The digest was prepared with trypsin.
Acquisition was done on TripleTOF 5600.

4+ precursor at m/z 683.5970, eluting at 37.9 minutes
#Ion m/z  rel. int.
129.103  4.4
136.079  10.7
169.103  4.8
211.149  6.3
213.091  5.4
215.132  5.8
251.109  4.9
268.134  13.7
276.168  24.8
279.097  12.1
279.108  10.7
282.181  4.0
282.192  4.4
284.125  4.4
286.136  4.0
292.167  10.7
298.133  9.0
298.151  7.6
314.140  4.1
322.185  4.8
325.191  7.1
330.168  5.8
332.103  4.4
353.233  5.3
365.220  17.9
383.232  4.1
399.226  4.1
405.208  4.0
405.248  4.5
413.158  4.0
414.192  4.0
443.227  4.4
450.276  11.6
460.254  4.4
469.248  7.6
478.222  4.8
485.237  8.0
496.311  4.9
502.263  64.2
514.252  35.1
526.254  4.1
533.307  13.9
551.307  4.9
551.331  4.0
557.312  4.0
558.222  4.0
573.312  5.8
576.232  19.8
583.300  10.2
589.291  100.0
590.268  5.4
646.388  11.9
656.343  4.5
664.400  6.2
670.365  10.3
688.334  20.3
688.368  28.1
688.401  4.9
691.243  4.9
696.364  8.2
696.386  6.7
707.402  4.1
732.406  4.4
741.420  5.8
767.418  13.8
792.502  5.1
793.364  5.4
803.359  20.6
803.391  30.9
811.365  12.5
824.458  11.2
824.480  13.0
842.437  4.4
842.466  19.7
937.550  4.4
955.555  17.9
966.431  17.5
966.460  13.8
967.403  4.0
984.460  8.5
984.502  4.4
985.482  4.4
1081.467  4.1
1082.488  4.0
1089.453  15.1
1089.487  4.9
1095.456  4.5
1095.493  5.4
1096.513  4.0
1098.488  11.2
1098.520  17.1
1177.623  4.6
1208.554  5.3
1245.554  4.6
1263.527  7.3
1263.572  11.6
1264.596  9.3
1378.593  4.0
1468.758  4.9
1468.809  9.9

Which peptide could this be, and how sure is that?
YKPAPLATLPSTLDPAEYDVSPETR
Reliability: confident
Alternatives: none found

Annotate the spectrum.
ion	m/z
y5	589.291
y4	502.263
int PSTLD	514.252
y7	803.391
y6	688.368
y2	276.168
int PAEYD	576.232
b8	842.466
b9	955.555
y8	966.460
y11	1263.572
b8-H2O	824.458
b2	292.167
y6-H2O	670.365
b14	1468.809
y4-NH3	485.237
b7	741.420
y9	1095.493
int PLATL	496.311
y11-H2O	1245.554
b9-H2O	937.550
b4	460.254
int DPA	284.125
b4-NH3	443.227
int TLPS	399.226
int APL	282.181
y3	405.208
b5	557.312
y12	1378.593

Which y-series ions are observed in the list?
y2, y3, y4, y5, y6, y7, y8, y9, y11 and y12.

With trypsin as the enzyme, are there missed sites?
Missed cleavages: none.

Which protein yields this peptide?
NADH dehydrogenase [ubiquinone] 1 beta subcomplex subunit 4 (Ndufb4, Q9CQC7), residues 6 to 30.